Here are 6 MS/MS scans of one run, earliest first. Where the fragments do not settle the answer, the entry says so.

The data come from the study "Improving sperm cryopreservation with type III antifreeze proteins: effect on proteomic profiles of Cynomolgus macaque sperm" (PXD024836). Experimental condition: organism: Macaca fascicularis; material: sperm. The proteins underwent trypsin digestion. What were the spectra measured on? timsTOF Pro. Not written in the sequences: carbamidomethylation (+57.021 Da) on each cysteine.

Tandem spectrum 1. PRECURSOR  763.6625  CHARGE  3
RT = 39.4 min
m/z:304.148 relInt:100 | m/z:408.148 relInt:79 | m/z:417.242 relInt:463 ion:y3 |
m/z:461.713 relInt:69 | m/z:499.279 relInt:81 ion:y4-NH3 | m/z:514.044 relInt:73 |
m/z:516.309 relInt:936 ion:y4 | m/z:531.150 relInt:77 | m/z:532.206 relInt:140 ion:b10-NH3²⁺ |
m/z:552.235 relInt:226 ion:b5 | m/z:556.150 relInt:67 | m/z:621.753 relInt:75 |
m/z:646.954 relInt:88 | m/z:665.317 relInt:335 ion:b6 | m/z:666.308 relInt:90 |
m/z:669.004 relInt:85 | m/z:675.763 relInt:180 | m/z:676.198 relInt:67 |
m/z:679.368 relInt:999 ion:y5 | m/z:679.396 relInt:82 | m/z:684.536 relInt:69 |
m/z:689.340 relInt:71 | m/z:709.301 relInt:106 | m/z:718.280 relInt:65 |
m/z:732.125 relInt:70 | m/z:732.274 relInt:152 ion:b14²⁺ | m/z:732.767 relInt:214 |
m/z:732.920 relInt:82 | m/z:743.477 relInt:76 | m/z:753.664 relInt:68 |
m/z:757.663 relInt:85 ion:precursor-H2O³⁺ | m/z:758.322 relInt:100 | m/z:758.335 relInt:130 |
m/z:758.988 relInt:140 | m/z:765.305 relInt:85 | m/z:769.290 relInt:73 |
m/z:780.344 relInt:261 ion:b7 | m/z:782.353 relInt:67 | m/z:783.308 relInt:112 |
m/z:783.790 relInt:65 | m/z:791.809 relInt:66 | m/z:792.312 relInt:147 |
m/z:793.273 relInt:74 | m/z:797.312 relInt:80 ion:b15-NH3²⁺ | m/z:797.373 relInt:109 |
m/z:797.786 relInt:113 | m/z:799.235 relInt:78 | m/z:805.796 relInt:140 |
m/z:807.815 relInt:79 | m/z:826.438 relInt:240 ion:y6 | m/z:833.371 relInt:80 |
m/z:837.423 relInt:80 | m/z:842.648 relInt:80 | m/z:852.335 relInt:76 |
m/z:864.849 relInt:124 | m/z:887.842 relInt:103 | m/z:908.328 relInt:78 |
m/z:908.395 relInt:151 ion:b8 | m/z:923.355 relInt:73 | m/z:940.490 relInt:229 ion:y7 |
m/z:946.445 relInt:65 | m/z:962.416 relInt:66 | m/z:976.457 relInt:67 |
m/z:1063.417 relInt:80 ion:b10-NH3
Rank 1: ADEHVIDQGDD[Dehydrated]GDNFYVIER
Est. probability: 15%
Runners-up: ADEHVIDQGDDGD[Dehydrated]NFYVIER, 15%; ADEHVIDQGD[Dehydrated]DGDNFYVIER, 10%
The site of the modification is ambiguous.

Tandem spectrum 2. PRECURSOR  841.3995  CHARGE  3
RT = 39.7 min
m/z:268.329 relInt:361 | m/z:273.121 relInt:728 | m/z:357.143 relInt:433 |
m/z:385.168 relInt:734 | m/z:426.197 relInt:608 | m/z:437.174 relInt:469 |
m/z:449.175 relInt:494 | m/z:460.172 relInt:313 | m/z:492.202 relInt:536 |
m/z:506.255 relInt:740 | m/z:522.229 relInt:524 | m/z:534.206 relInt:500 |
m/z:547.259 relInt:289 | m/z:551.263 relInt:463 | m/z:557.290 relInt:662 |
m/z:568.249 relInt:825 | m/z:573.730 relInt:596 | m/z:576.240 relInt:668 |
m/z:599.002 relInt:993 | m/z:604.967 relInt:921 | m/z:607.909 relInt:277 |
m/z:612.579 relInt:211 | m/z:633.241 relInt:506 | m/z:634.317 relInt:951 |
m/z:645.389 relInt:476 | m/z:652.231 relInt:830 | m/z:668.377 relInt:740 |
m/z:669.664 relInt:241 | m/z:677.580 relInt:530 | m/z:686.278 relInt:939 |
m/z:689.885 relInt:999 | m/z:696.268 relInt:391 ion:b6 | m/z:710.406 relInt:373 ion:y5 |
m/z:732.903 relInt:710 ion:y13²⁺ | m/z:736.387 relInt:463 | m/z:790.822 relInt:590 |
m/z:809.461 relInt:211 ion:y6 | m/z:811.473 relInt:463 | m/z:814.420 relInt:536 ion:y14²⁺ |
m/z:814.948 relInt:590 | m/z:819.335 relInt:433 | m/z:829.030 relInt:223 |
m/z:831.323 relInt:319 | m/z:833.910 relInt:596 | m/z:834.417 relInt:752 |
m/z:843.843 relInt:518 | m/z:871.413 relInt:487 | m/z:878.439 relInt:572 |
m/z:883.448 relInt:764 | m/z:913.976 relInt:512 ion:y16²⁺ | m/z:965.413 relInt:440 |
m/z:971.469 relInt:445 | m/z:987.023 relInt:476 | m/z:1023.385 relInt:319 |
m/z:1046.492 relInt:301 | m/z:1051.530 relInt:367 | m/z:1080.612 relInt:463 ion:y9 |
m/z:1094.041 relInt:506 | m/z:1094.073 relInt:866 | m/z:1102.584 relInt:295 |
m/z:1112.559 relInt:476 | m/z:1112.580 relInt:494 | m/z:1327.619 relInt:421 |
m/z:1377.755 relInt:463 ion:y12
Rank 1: YMESNAAQYSPEALASVQK[Carbamyl]HVR
Est. probability: 40%

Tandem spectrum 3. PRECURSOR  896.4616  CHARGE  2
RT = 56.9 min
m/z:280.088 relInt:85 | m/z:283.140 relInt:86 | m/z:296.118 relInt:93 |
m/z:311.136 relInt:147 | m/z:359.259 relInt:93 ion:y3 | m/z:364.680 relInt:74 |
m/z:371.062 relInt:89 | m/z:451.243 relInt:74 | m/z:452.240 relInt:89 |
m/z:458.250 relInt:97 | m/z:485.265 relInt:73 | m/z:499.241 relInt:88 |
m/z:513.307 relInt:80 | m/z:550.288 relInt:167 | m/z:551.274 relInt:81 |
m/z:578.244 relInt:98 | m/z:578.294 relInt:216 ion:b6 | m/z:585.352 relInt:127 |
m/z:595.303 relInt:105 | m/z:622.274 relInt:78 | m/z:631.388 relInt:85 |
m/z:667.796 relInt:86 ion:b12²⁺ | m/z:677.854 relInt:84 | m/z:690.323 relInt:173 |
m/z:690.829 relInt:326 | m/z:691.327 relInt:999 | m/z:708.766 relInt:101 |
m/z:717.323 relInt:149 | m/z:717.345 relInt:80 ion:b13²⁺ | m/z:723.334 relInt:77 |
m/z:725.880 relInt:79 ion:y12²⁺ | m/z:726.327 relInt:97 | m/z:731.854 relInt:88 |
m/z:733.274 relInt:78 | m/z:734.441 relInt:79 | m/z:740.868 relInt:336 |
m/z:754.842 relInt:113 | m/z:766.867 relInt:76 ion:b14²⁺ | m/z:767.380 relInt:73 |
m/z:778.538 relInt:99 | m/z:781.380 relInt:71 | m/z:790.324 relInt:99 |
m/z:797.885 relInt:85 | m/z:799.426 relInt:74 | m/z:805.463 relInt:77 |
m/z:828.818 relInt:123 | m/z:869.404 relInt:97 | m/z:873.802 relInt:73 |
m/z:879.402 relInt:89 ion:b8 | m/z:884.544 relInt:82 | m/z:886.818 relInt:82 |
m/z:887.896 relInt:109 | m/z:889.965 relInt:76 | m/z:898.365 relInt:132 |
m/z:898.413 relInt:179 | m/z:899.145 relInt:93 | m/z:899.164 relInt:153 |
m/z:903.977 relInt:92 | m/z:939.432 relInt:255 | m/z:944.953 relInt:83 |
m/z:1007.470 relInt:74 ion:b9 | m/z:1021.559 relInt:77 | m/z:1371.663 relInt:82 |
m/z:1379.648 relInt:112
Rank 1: GGLNHVWDQETPVVLK
Est. probability: 55%

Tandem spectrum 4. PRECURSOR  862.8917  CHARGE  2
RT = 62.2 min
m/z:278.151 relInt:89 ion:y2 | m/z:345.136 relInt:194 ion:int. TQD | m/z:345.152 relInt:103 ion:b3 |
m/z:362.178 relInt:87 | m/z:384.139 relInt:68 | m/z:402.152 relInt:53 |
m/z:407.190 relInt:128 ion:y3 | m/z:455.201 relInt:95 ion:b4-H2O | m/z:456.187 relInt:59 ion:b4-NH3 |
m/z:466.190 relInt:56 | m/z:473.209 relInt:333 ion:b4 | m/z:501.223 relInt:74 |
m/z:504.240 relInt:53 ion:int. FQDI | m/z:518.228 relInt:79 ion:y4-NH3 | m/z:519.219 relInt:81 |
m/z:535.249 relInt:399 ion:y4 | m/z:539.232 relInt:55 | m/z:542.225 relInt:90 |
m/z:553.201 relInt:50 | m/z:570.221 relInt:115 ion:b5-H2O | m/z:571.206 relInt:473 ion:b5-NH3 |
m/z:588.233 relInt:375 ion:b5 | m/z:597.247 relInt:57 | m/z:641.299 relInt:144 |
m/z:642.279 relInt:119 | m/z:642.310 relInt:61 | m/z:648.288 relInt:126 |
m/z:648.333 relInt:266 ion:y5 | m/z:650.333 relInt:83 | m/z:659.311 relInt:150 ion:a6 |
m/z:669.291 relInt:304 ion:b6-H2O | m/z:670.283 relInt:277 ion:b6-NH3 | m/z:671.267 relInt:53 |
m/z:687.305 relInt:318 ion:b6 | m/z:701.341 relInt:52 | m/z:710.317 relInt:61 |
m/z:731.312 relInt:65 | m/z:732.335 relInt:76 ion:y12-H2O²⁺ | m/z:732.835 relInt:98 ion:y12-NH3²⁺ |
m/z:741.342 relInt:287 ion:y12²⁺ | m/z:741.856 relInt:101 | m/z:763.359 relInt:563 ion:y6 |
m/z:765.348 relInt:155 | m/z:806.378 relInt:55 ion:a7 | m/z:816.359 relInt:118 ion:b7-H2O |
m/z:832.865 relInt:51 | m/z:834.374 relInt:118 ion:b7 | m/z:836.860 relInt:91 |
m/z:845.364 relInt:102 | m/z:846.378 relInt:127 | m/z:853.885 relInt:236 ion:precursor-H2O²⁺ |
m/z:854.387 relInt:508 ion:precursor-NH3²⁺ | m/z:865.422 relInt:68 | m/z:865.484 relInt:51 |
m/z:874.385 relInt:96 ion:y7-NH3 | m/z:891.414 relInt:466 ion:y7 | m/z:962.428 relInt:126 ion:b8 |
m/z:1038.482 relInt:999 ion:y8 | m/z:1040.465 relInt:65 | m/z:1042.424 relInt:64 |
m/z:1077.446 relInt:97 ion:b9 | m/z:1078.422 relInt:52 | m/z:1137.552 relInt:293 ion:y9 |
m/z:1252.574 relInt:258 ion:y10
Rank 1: WGTQDVFQDIQEMK
Est. probability: 98%
Mods: none; Chemical formula: C76H113N19O25S; Theoretical neutral mass: 1723.7876 Da; Bond coverage: 11 of 13

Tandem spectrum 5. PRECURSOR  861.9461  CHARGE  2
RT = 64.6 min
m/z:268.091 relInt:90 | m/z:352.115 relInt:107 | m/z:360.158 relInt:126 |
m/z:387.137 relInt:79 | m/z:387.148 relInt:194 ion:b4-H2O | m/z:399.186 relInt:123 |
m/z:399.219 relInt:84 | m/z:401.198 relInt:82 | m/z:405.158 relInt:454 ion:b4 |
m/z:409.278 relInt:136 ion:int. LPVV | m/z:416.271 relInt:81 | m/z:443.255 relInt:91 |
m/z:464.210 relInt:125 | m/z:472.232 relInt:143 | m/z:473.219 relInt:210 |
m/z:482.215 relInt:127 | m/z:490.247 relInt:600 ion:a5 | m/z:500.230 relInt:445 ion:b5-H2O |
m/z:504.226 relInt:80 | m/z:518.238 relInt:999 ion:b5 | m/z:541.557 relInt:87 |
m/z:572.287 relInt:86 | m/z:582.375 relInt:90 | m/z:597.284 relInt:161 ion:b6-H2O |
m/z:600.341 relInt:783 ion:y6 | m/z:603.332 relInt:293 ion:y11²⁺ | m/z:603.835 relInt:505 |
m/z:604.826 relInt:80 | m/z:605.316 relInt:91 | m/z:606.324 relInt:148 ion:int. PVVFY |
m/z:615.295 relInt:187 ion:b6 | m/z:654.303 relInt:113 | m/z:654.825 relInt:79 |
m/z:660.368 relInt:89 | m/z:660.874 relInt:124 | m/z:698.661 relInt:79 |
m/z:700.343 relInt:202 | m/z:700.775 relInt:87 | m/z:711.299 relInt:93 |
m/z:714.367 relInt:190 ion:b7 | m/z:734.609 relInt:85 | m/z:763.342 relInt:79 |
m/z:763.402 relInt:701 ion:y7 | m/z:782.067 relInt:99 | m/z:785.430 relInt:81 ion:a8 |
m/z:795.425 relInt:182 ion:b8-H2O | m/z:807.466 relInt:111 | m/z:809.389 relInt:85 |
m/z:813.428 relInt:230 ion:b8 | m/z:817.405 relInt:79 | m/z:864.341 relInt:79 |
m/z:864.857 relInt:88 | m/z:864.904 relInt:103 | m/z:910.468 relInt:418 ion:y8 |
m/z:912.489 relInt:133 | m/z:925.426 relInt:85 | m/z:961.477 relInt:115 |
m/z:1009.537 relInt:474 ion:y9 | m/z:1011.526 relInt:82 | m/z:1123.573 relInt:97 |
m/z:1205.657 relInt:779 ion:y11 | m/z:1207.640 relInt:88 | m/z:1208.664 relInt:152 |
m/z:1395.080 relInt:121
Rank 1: STTDLPVVFYPSALGR
Est. probability: 90%
Mods: none; Chemical formula: C79H123N19O24; Theoretical neutral mass: 1721.8988 Da; Bond coverage: 7 of 15

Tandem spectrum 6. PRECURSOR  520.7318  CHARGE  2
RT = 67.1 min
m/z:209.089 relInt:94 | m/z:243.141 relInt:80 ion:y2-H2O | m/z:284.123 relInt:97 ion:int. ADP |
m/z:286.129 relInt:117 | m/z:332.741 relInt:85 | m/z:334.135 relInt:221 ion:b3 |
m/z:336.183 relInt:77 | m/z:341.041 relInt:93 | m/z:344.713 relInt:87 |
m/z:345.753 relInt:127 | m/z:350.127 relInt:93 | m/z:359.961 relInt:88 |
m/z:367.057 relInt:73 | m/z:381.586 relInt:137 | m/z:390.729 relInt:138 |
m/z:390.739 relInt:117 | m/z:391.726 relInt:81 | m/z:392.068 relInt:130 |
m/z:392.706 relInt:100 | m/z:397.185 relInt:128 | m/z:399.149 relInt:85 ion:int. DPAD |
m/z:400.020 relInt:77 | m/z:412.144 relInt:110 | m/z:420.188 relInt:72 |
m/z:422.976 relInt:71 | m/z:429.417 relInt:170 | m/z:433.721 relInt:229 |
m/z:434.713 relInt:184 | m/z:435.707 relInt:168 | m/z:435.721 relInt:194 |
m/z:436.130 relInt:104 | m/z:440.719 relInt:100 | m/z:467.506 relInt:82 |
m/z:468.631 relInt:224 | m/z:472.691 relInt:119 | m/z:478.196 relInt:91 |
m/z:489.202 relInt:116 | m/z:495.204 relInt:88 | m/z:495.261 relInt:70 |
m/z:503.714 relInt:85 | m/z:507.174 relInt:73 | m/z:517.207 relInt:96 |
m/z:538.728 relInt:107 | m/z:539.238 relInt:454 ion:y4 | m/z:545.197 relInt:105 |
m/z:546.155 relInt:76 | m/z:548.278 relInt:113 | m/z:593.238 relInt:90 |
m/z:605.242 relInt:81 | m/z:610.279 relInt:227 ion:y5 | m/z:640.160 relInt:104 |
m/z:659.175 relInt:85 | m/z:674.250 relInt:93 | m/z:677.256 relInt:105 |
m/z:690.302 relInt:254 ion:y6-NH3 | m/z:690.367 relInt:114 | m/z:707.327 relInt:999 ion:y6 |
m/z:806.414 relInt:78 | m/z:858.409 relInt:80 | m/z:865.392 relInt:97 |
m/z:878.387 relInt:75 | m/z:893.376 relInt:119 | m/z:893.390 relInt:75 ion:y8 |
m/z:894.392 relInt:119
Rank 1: FADPADYNK
Est. probability: 98%
Mods: none; Chemical formula: C47H65N11O16; Theoretical neutral mass: 1039.4611 Da; Bond coverage: 4 of 8